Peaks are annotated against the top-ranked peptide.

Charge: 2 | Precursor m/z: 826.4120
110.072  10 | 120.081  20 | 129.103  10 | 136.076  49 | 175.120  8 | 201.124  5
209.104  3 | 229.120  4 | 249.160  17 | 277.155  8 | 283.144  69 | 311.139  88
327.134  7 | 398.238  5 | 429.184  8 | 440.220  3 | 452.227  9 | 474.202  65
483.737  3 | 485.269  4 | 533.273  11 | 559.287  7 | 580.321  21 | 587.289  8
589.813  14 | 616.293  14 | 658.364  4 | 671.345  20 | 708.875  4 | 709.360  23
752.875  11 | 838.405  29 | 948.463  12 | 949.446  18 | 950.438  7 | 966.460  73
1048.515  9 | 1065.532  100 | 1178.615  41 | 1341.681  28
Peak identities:
ion	m/z
y1	175.120
y3	452.227
y4	580.321
y5	709.360
y6	838.405
y7	966.460
y7++	483.737
y8	1065.532
y8++	533.273
y9	1178.615
y9++	589.813
y10	1341.681
y10++	671.345
y11++	752.875
b2	311.139
b3	474.202
b4	587.289
y7-H2O	948.463
y7-NH3	949.446
y8-NH3	1048.515
a2	283.144
internal-YI-CO	249.160
internal-YI	277.155
internal-YY	327.134
internal-YYI	440.220
imm F	120.081
imm Y	136.076
Interpretation: FYYIVQEEKNYR
ID confidence: 99%
PTMs: none
Monoisotopic mass: 1650.8042 Da
Backbone bonds with an ion: 10 of 11
Source protein: Collectin-10 (COLEC10, Q9Y6Z7)
Protein's organism: Homo sapiens
Precursor neutral mass: 1650.809 Da
Residues the ladder does not order: N10-Y11

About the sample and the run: Organism: Homo sapiens. For digestion, trypsin was used. Fragmentation method: HCD.